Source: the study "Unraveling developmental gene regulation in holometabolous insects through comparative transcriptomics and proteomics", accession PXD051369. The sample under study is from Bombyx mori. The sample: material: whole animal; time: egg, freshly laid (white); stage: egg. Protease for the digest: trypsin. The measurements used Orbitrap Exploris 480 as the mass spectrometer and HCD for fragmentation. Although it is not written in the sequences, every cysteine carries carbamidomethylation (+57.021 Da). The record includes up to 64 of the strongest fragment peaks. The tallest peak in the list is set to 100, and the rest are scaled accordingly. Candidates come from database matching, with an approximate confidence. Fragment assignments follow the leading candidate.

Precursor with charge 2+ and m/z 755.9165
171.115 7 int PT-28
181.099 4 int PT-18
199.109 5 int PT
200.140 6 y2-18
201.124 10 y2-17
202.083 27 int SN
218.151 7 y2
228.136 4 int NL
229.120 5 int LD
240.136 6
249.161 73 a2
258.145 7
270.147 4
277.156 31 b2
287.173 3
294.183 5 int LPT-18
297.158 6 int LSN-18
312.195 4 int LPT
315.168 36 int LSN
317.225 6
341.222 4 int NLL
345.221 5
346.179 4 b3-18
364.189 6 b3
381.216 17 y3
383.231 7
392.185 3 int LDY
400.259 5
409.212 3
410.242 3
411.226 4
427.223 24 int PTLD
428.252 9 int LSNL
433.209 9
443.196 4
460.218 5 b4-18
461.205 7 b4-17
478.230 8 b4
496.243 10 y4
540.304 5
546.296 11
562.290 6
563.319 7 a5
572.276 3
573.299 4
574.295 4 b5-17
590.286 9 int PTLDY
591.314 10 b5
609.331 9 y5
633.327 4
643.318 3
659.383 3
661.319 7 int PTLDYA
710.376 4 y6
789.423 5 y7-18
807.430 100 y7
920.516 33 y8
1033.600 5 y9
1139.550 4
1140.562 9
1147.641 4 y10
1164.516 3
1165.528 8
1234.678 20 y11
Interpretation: YLSNLLPTLDYAK (confident, 99%)
Modified residues: none | Elemental formula: C71H111N15O21 | Calculated monoisotopic mass: 1509.8079 Da | Cleavages seen: 10 of 12 | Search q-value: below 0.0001 | Stretches of unproven order: Y1-L2, A12-K13